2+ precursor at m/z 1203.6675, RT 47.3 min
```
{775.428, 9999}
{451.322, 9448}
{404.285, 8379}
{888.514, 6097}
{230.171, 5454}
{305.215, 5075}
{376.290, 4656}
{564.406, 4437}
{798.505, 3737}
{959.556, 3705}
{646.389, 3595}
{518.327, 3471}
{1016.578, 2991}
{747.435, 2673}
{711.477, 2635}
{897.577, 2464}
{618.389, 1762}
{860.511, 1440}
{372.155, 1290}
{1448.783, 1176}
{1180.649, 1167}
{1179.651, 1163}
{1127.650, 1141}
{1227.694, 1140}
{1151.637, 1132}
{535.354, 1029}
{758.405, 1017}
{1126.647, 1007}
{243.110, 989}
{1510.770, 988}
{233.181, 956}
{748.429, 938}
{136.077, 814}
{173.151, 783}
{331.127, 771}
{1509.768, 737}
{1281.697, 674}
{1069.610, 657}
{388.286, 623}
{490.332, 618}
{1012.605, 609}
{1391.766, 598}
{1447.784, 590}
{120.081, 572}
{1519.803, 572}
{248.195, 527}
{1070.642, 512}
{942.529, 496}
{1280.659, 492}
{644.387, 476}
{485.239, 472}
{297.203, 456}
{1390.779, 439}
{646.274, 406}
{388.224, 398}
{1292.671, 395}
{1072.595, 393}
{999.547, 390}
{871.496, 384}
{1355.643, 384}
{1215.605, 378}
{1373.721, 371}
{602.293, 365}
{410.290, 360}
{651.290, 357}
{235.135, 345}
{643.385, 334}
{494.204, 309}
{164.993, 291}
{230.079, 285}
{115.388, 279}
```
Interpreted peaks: imm. F 120.081, imm. Y 136.077, internal GGD 230.079, internal NQ 243.110, tag ion 305.215, internal TGGD 331.127, internal NQE 372.155, a_1 376.290, b_1 404.285, y_1 451.322, internal NQEL 485.239, a_2 490.332, b_2 518.327, y_2 564.406, a_3 618.389, b_3 646.389, y_3 711.477, a_4 747.435, b_4-NH3 758.405, b_4 775.428, y_4 798.505, b_5-NH3 871.496, b_5 888.514, y_5 897.577, b_6-NH3 942.529, b_6 959.556, b_7-NH3 999.547, y_6 1012.605, b_7 1016.578, y_7 1069.610, y_8 1126.647, y_8 isotope 1127.650, a_8 1151.637, b_8 1179.651, b_8 isotope 1180.649, y_9 1227.694, y_10-NH3 1373.721, y_10 1390.779, y_11 1447.784, b_12 1509.768, b_12 isotope 1510.770
Putative IDs:
1) [+304.2071]-VNQELAGYTGGDVSFIK[+304.2071], near certain
Mods: a TMTpro tag on the N-terminus and a TMTpro tag on K17 | Molecular formula: C96[13C]14H174N22[15N]4O33 | Theoretical neutral mass: 2405.3088 Da | Precursor error: +4.9 ppm | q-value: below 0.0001 | Taxon: Mus musculus | Order taken from the database: none

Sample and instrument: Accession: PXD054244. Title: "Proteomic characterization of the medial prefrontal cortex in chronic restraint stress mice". The sample material stems from Mus musculus. The protease used was trypsin. Acquisition was done on Orbitrap Fusion Lumos.